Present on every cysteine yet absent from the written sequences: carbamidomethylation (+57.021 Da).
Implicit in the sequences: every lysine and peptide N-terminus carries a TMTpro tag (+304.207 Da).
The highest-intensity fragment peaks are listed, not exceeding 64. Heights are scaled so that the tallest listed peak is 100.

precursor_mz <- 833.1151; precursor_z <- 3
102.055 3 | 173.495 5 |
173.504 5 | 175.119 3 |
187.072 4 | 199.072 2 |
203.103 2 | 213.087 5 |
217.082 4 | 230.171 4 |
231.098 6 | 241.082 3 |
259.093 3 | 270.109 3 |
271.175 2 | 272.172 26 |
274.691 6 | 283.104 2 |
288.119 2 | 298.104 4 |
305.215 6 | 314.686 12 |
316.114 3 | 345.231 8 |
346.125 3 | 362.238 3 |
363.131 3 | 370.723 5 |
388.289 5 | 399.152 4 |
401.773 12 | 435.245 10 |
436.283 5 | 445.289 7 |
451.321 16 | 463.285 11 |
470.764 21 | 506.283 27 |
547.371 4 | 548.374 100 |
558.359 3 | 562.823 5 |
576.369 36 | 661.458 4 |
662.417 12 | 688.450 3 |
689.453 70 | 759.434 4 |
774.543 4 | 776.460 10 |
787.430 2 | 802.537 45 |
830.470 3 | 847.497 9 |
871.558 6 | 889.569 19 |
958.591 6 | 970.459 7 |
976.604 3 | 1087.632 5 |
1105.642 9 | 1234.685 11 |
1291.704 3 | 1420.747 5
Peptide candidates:
1. GTILISSEEGETEANNPK, very strong, 99%
Mods: only the fixed ones | Precursor error: +1.2 ppm | Share of listed intensity explained: 71% | Bonds covered: 16 of 17 | Taxon: Mus musculus | Measured neutral mass: 2496.323 Da | Stretches of unproven order: T12-E13
Peak identities:
102.055 3 <imm. E> | 173.495 5 <unknown> |
173.504 5 <unknown> | 175.119 3 <unknown> |
187.072 4 <internal EG> | 199.072 2 <internal SE-H2O> |
203.103 2 <internal ET-CO> | 213.087 5 <internal ET-H2O> |
217.082 4 <internal SE> | 230.171 4 <unknown> |
231.098 6 <internal ET> | 241.082 3 <internal EE-H2O> |
259.093 3 <internal EE> | 270.109 3 <internal GET-H2O> |
271.175 2 <unknown> | 272.172 26 <unknown> |
274.691 6 <y2^2> | 283.104 2 <unknown> |
288.119 2 <internal GET> | 298.104 4 <internal EEG-H2O> |
305.215 6 <cleaved tag> | 314.686 12 <unknown> |
316.114 3 <internal EEG> | 345.231 8 <unknown> |
346.125 3 <internal SEE> | 362.238 3 <b1> |
363.131 3 <unknown> | 370.723 5 <unknown> |
388.289 5 <unknown> | 399.152 4 <unknown> |
401.773 12 <unknown> | 435.245 10 <unknown> |
436.283 5 <unknown> | 445.289 7 <unknown> |
451.321 16 <y1> | 463.285 11 <b2> |
470.764 21 <unknown> | 506.283 27 <unknown> |
547.371 4 <unknown> | 548.374 100 <y2> |
558.359 3 <b3-H2O> | 562.823 5 <unknown> |
576.369 36 <b3> | 661.458 4 <a4> |
662.417 12 <y3> | 688.450 3 <unknown> |
689.453 70 <b4> | 759.434 4 <y4-NH3> |
774.543 4 <a5> | 776.460 10 <y4> |
787.430 2 <unknown> | 802.537 45 <b5> |
830.470 3 <y5-NH3> | 847.497 9 <y5> |
871.558 6 <b6-H2O> | 889.569 19 <b6> |
958.591 6 <b7-H2O> | 970.459 7 <unknown> |
976.604 3 <b7> | 1087.632 5 <b8-H2O> |
1105.642 9 <b8> | 1234.685 11 <b9> |
1291.704 3 <b10> | 1420.747 5 <b11>

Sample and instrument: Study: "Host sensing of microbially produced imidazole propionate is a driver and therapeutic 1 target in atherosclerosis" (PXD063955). Species sampled: Mus musculus. Enzyme: trypsin. Which instrument and fragmentation? Orbitrap Fusion and HCD.